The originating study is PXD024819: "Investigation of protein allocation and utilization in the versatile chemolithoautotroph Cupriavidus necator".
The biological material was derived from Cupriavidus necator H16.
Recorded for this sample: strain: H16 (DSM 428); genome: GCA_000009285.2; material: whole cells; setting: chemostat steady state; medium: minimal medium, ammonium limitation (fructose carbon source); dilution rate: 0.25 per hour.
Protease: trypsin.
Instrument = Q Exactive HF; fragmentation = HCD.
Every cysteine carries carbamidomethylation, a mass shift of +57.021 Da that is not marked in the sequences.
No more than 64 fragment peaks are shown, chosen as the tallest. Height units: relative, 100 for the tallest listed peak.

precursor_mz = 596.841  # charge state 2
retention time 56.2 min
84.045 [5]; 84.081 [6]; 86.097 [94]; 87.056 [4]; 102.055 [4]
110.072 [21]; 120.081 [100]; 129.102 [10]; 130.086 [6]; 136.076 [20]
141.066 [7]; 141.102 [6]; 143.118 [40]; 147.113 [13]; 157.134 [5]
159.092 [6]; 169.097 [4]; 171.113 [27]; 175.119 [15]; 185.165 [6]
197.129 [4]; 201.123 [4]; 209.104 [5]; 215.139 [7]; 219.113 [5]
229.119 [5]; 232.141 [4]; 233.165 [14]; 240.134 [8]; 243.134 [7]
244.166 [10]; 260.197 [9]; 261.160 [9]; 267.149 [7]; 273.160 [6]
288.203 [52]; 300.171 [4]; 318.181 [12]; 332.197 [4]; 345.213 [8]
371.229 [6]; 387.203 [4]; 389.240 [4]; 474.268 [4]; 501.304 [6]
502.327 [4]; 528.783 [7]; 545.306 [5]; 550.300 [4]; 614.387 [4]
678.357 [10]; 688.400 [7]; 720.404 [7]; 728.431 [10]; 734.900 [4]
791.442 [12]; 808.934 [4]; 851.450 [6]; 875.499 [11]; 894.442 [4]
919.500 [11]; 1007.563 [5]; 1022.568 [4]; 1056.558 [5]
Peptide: GLFFNLGVTPK (confidence 99%)
Modifications: none | Formula: C58H89N13O14 | Theoretical neutral mass: 1191.6652 Da | Explained intensity: 55% | Backbone bonds with an ion: 8 of 10 | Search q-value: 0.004 | Protein match: Amidohydrolase (abgB, Q0KBN3) | Position in protein: 403-413 | Precursor neutral mass: 1191.667 Da | Cleavage: one end was not made by the enzyme | Order not fixed by the main ion series: G1-L2, G7-V8
Identified fragments:
imm K-NH3 84.08
imm L/I 86.10
imm N 87.06
imm F 120.08
y1-H2O 129.10
y1-NH3 130.09
a2 143.12
y1 147.11
b2 171.11
int(VT) 201.12
int(LF-CO) 233.17
y2 244.17
int(LF) 261.16
b3-H2O 300.17
b3 318.18
y3 345.21
int(LGVT) 371.23
y5 501.30
y6 614.39
y7 728.43
y8 875.50
y9 1022.57